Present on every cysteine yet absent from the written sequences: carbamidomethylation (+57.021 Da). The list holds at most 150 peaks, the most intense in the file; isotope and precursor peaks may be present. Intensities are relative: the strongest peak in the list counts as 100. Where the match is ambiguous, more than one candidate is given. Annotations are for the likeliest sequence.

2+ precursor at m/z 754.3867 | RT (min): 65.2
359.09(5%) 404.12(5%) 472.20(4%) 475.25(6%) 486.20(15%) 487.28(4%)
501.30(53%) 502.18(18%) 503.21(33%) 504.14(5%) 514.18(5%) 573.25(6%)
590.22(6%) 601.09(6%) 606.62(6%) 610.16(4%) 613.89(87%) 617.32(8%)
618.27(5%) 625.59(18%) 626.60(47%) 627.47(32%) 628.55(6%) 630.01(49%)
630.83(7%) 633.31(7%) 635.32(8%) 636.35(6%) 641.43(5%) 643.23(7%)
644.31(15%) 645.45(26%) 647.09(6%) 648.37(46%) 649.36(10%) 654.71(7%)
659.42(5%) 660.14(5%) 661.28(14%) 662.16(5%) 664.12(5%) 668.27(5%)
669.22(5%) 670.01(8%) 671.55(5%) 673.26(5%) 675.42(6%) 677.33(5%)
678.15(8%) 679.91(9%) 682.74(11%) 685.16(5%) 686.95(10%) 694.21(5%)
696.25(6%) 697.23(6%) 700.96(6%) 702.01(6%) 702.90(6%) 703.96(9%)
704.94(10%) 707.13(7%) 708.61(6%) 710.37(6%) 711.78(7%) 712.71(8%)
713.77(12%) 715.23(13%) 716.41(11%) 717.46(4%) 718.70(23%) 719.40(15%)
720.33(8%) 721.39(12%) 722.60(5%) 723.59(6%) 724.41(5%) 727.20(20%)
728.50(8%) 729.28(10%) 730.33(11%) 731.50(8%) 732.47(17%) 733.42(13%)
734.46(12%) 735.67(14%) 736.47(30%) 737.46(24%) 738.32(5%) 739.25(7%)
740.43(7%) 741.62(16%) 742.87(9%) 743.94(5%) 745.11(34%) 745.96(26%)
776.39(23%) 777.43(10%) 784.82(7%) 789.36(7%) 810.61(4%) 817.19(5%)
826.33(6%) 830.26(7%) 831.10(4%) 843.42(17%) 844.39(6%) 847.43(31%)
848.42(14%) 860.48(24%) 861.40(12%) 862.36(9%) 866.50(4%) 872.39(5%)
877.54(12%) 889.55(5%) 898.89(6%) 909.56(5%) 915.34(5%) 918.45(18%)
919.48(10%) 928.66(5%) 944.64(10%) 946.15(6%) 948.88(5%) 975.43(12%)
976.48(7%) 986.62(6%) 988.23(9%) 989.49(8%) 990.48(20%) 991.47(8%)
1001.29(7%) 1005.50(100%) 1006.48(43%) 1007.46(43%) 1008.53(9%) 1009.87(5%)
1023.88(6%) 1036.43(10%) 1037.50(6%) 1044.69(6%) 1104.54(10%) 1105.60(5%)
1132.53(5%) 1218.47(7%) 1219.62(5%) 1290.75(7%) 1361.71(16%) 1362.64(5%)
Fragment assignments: y4 = 501.30; y5 +F = 648.37; y6 +Q = 776.39; y7 +A = 847.43; y8 +A = 918.45; y9 +S = 1005.50; y12^2 +ANV = 645.45; b5 = 503.21; b6 +S = 590.22; b7 +A = 661.28; b8 +A = 732.47; b9 +Q = 860.48; b10 +F = 1007.46; b13 +PWA = 1361.71; b5-17 = 486.20; b6-17 = 573.25; b7-18 = 643.23; b7-17 = 644.31; b8-17 = 715.23; b9-17 = 843.42; b10-18 = 989.49; b10-17 = 990.48; a5 = 475.25; y10 or b11 = 1104.54; precursor-18^2 = 745.11; b5-17 M+1 = 487.28; y4 M+1 = 502.18; b5 M+1 = 504.14; y5 M+1 = 649.36; b7 M+1 = 662.16; y6 M+1 = 777.43; b9-17 M+1 = 844.39; y7 M+1 = 848.42; b9 M+1 = 861.40; y8 M+1 = 919.48; b10-17 M+1 = 991.47; y9 M+1 = 1006.48; b10 M+1 = 1008.53; b13 M+1 = 1362.64
Top hit: AFANVSAAQFPWAK (very high)
PTMs: none
Chemical formula: C72H102N18O18
Calculated mass: 1506.7619 Da
Share of listed intensity explained: 42%
Precursor neutral mass: 1506.759 Da
Stretches of unproven order: A1-F2, A3-V5, P11-A13

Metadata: For digestion, trypsin was used. Precursor fragmentation: CID. Low-resolution MS/MS; allow 0.5 m/z on fragment masses.